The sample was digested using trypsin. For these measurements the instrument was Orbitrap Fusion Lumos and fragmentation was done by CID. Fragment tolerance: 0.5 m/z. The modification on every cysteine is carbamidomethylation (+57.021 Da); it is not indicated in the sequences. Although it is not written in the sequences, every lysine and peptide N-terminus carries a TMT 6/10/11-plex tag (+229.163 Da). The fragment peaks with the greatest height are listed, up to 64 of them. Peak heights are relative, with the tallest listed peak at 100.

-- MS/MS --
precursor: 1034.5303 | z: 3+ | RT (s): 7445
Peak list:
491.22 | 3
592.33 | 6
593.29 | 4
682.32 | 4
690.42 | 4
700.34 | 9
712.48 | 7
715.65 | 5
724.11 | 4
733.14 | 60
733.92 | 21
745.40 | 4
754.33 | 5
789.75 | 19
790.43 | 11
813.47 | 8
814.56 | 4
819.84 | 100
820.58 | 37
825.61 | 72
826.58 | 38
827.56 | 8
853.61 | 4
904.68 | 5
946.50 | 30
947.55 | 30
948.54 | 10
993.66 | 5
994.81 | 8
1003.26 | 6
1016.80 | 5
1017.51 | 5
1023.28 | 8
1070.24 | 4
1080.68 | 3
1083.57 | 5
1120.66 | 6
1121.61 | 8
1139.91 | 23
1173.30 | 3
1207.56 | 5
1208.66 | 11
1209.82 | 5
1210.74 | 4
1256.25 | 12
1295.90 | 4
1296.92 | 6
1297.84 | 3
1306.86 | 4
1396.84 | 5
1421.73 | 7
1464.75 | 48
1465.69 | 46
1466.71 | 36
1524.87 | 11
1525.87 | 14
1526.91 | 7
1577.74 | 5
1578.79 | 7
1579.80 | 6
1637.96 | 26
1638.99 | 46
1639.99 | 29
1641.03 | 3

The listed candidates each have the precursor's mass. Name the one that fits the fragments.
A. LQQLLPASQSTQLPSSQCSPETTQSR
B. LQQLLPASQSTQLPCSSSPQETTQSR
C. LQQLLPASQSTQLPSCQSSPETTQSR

The peptide is LQQLLPASQSTQLPCSSSPQETTQSR (B).

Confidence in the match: 99%
Peak identities: y4 (491.22) | y5 (592.33) | b4 (712.48) | y13++ (733.14) | y14++ (789.75) | b13++ (819.84) | b5 (825.61) | b5 isotope (826.58) | y15++ (853.61) | b6-H2O (904.68) | y8 (946.50) | b7 (993.66) | b8 (1080.68) | y10 (1120.66) | y11 (1207.56) | b9 (1208.66) | b9 isotope (1209.82) | b10 (1295.90) | b11 (1396.84) | b12 (1524.87) | y14 (1577.74) | y14 isotope (1578.79) | b13 (1637.96)